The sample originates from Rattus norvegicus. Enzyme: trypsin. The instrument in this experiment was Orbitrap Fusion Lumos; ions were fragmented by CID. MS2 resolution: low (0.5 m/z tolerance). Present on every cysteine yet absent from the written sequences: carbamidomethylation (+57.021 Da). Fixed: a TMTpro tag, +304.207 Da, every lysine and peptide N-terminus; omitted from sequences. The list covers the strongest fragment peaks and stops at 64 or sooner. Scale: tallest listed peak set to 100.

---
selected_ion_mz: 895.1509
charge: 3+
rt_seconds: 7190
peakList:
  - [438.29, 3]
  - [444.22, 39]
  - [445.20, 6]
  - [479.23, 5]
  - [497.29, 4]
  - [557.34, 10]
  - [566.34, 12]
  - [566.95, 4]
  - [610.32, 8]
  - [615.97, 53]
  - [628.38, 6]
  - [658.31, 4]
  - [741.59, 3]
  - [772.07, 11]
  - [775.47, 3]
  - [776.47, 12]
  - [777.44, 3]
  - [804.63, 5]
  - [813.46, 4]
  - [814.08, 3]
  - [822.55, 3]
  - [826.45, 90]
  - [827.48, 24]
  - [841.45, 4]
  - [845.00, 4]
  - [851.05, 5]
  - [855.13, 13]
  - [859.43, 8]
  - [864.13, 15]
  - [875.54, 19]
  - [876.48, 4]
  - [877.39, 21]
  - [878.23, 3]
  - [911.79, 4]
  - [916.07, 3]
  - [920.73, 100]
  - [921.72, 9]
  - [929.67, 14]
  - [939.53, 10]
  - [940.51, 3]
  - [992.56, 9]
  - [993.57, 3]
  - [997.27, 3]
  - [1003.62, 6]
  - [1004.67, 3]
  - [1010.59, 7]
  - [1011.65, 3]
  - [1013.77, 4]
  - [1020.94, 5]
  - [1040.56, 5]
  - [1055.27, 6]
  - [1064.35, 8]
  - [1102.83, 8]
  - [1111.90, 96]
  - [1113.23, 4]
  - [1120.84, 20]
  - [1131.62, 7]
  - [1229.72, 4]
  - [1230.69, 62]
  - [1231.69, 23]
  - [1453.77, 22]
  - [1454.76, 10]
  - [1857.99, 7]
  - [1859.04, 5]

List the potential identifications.
1) EVGWVQQVPNTTTLPATLPSSGP (confidence 0.99)

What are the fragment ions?
b(14)-H2O++	920.73
b(18)-H2O++	1111.90
y(9)	826.45
b(8)	1230.69
b(8)++	615.97
y(5)	444.22
y(9) iso1	827.48
b(8) iso1	1231.69
y(15)	1453.77
b(18)++	1120.84
b(5)	875.54
b(13)-H2O++	864.13
b(14)++	929.67
b(7)++	566.34
b(4)	776.47
b(11)++	772.07
y(6)	557.34
y(15) iso1	1454.76
y(10)	939.53
b(17)++	1064.35
b(7)	1131.62
b(14)	1857.99
y(5) iso1	445.20
b(6)	1003.62
b(17)-H2O++	1055.27
y(11)	1040.56
b(14) iso1	1859.04
b(5) iso1	876.48
b(12)-H2O++	813.46
b(16)++	1013.77
y(7)	658.31
y(10) iso1	940.51
b(4) iso1	777.44
b(12)++	822.55

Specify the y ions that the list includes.
y5, y6, y7, y9, y10, y11 and y15.

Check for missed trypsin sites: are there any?
No, none.